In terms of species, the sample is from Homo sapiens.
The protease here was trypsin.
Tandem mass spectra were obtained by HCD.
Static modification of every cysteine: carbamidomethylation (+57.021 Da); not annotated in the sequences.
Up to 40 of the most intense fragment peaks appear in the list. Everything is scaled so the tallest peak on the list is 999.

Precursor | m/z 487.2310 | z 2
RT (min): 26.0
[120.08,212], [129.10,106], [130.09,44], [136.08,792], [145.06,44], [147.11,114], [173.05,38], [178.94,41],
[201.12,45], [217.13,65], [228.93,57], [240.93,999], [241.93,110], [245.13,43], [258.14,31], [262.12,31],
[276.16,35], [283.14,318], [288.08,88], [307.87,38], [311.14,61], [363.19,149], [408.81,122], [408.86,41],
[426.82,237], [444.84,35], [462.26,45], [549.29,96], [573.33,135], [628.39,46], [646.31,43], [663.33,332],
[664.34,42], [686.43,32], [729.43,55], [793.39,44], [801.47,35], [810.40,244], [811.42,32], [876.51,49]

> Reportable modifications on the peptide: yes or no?
None.

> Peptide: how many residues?
Residues: 8.

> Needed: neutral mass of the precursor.
The neutral mass is 972.447 Da, from (m/z − 1.00728) × 2.

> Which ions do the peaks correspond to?
imm F 120.08
y(1)-H2O 129.10
y(1)-NH3 130.09
imm Y 136.08
y(1) 147.11
y(2)-H2O 258.14
internal FN 262.12
y(2) 276.16
a(2) 283.14
b(2) 311.14
y(3) 363.19
y(4) 462.26
y(5) 549.29
y(6)-NH3 646.31
y(6) 663.33
y(7) 810.40

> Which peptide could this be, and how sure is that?
#1 YFNSVSEK 90%